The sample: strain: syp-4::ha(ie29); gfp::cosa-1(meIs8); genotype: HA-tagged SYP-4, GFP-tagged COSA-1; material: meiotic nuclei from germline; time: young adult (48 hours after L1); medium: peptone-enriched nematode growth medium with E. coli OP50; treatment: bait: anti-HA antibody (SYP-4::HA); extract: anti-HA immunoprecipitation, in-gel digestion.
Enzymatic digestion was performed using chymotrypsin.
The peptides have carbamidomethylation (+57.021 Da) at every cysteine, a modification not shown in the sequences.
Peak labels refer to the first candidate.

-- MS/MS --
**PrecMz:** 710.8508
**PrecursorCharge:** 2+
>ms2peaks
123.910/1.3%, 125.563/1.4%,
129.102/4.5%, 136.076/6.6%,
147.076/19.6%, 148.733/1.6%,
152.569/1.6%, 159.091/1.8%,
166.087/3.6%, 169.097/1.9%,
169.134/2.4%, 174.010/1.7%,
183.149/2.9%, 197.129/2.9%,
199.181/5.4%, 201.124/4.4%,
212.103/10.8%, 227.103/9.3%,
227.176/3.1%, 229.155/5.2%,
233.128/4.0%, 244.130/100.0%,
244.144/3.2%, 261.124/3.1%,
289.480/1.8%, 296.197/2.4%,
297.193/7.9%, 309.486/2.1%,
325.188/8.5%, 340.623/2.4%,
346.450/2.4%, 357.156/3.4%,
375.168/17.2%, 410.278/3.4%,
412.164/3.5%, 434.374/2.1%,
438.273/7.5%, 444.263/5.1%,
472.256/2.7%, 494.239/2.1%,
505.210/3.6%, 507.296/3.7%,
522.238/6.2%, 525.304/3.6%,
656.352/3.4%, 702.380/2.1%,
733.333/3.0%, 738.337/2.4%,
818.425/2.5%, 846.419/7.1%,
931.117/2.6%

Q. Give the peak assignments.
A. y1 +Q 147.076, y2 +P 244.130, b2 +NP 212.103, b3 +Y 375.168, b4 +F 522.238, b7 +PGG 733.333, b8 +I 846.419, y2-NH3 227.103, b3-H2O 357.156, b4-NH3 505.210, a4 494.239, a8 818.425, internal II-CO 199.181, internal IS 201.124, internal II 227.176, internal PY-CO 233.128, internal PY 261.124, internal PGGI 325.188, internal PGGII 438.273, internal PGGIIS 525.304, Y immonium 136.076

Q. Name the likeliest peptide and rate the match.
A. NPYFPGGIISMPQ
Confidence: 99%

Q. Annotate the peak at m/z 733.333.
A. m/z 733.333 is assigned as b7, that is, the first 7 residues (NPYFPGG), charge 1+.

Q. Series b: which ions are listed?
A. b2, b3, b4, b7 and b8.